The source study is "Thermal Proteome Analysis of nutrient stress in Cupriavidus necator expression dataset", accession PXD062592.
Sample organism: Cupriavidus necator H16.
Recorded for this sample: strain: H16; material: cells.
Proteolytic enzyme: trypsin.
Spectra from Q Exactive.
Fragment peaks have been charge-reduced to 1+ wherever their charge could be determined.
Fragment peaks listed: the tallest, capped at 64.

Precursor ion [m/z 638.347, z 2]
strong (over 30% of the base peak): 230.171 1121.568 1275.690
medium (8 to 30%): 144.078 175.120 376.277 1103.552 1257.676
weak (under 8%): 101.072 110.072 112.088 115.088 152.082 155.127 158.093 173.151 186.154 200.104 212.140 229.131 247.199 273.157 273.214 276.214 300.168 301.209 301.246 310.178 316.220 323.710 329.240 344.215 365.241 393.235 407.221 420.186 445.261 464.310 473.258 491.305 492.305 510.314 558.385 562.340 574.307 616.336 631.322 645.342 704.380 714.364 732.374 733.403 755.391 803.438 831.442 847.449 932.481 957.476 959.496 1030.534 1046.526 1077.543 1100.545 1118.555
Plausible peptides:
1) [TMT6plex]-NETGTVQAAR (high)
Mods: a TMT 6/10/11-plex tag on the N-terminus
Chemical formula: C49[13C]4H91N16[15N]O19
Monoisotopic mass: 1274.6782 Da
Bond coverage: 9 of 9
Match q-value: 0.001
Protein match: Putative oxidoreductase (H16_B1767, Q0K0C5)
Protein's organism: Cupriavidus necator
Stretches of unproven order: none
Peaks accounted for: 101.072 immonium Q, 112.088 immonium R-NH3, 158.093 y1-NH3, 175.120 y1, 229.131 y2-NH3, 230.171 cleaved tag, 300.168 y3-NH3, 316.220 a1, 344.215 b1, 445.261 a2, 473.258 b2, 574.307 b3, 631.322 b4, 704.380 a5, 714.364 b5-H2O, 732.374 b5, 803.438 y8, 831.442 b6, 932.481 y9, 959.496 b7, 1030.534 b8, 1275.690 p